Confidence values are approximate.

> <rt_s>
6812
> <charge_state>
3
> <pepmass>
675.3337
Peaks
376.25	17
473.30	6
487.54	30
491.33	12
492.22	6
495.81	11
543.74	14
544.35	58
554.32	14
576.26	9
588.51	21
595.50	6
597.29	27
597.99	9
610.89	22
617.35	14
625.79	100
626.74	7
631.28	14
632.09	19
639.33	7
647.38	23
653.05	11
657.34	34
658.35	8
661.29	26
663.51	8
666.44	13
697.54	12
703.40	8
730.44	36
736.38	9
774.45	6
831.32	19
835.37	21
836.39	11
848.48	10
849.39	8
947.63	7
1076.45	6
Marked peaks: 661.29 -> y4+ | 774.45 -> y5+ +I | 831.32 -> y6+ +G | 544.35 -> y9++ +ANA | 597.29 -> b9++ | 625.79 -> b10++ +G | 495.81 -> b7-H2O++ | 588.51 -> b9-H2O++
Proposed peptide: (tmt)-AFTTWTANAGIEEC(nem)R
Assignment confidence: fairly high
Modifications: a TMT 6/10/11-plex tag on the N-terminus and N-ethylmaleimide on C14; Molecular formula: C86[13C]4H135N22[15N]O28S; Bonds covered: 4 of 14; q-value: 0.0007; Residues the ladder does not order: A1-T6, A7-A9, E12-R15

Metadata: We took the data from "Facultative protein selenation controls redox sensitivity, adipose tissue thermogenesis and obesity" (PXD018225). Origin (species): Mus musculus. Digestion protease: trypsin. Recorded with CID fragmentation (instrument: LTQ Orbitrap Velos). Fragments were measured at unit resolution, so match them within 0.5 m/z.